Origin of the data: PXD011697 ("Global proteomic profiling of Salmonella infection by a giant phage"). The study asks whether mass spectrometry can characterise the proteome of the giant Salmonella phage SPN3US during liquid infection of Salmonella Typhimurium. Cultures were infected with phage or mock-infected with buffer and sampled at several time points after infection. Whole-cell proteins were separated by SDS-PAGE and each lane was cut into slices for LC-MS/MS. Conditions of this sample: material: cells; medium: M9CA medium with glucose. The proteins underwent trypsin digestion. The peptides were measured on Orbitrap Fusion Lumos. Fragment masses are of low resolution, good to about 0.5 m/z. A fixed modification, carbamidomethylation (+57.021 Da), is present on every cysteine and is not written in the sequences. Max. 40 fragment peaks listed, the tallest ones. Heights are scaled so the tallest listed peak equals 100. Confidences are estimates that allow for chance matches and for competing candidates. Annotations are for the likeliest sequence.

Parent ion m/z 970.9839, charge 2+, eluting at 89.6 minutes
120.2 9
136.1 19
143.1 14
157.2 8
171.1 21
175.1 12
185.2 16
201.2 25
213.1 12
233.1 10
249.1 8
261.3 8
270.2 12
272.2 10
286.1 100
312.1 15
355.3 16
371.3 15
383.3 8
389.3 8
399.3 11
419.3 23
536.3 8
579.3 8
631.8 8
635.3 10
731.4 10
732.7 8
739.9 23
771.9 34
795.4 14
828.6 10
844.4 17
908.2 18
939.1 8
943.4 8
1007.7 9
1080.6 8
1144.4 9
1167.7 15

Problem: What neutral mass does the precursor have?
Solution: 1939.953 Da [(m/z − 1.00728) × 2].

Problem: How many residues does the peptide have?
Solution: It has 17 residues.

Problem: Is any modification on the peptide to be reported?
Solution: Yes, record oxidation on M15.

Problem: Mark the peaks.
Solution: b3+ 286.1, y13++ 771.9, y3+ 419.3, b2+ 171.1, a4+ 371.3, a2+ 143.1, y6+ 795.4, y1+ 175.1, b4+ 399.3, y14++ 828.6, y2+ 272.2, y8+ 1007.7, imm(F) 120.2, y1-H2O+ 157.2

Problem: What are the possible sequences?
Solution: GIDIPDVSHVINFDM[Oxidation]PR
Certainty: near certain, 99%

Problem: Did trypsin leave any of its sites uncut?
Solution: No missed sites.

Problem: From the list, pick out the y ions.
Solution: y1, y2, y3, y6, y8, y13 and y14.